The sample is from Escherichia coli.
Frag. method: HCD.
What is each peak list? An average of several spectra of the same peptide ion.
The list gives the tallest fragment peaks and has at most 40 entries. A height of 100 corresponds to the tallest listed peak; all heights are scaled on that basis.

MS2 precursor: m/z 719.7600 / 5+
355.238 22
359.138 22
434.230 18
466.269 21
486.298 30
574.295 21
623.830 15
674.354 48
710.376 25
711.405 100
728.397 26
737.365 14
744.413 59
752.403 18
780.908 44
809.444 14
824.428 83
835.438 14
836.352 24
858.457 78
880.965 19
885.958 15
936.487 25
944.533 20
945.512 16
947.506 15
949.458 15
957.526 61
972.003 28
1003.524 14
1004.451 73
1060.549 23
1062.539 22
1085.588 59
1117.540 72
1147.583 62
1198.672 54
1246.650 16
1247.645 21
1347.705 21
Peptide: IENATHAPLDFDTNIATTITAHDAGYINQPLEK
Certainty: 0.90
Could also be: n/a
Formula: C158H244N42O54; Theoretical neutral mass: 3593.7638 Da; Share of listed intensity explained: 22%; Bonds covered: 11 of 32; Order taken from the database: I1-A7, P8-L9, F11-T13, N14-I15, I19-H22, D23-I27, N28-Q29, P30-K33
Peak assignments: {"y4": 486.298, "y6": 728.397, "y11": 1247.645, "y15++": 835.438, "y16++": 885.958, "y17++": 936.487, "y18++": 972.003, "y20++": 1085.588, "b7": 737.365, "b9": 947.506, "b10": 1062.539, "y6-H2O": 710.376}